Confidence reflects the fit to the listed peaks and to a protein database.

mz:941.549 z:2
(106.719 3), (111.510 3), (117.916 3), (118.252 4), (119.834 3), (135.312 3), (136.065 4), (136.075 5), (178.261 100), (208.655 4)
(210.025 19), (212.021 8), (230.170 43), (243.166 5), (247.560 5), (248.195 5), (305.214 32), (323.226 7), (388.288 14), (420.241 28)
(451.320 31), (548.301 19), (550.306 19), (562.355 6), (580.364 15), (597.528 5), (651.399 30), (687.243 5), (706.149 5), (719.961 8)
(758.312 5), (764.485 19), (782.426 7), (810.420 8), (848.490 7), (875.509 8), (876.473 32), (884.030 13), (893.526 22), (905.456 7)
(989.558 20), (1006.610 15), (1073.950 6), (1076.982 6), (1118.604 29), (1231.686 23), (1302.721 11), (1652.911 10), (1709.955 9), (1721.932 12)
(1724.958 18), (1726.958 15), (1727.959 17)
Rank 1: DAQEK[+304.2071]LELAEK[+304.2071] (very high)
Chemical formula: C70[13C]14H142N16[15N]4O27
Matched intensity: 41%
Precursor neutral mass: 1881.083 Da
Peak labels: whole tag at 305.214; y(1) at 451.320; y(2)-H2O at 562.355; y(2) at 580.364; y(3) at 651.399; y(7)++ at 719.961; y(4) at 764.485; y(5)-H2O at 875.509; b(5) at 876.473; y(10)++ at 884.030; y(5) at 893.526; b(6) at 989.558; y(6) at 1006.610; b(7) at 1118.604; b(8) at 1231.686; b(9) at 1302.721

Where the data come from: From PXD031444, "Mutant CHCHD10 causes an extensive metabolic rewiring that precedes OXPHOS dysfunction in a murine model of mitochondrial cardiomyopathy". Sample organism: Mus musculus. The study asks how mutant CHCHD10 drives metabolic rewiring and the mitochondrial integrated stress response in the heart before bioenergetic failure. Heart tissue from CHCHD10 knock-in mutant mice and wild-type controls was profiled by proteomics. Protein cleavage by trypsin. The measurements used Orbitrap Fusion Lumos as the mass spectrometer and HCD for fragmentation.